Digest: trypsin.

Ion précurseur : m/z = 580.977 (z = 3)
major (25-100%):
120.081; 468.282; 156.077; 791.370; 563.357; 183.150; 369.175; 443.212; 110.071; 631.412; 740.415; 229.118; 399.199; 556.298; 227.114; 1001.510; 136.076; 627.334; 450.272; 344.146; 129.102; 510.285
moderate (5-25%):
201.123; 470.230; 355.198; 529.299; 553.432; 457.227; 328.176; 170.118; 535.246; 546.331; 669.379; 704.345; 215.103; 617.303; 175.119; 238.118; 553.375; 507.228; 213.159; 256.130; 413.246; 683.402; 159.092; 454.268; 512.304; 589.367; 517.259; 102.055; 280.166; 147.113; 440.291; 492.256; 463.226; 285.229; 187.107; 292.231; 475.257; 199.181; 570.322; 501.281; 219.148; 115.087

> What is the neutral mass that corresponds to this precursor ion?
By the relation M = (m/z − 1.00728) × 3, M is 1739.909 Da.

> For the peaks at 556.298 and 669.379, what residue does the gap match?
The gap is 113.081, which matches leucine or isoleucine (L/I), residue mass 113.084.

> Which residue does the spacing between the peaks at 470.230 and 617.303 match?
The observed gap, 147.073, agrees with the residue mass of phenylalanine (F), 147.068.

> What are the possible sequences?
- IDIDVLAPLSSFAATAH (almost certain)

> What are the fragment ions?
imm. H 110.071
imm. F 120.081
y1 156.077
a2 201.123
y2 227.114
b2 229.118
internal DID 344.146
y4 399.199
internal DIDV 443.212
b4 457.227
y5 470.230
y10-18^2 492.256
b5 556.298
y6 617.303
b6 669.379
y7 704.345
b7 740.415
y8 791.370
y10 1001.510

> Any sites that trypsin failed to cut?
None were missed.

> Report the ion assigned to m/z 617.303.
m/z 617.303 is identified as y6, representing the last 6 residues (FAATAH), charge 1+.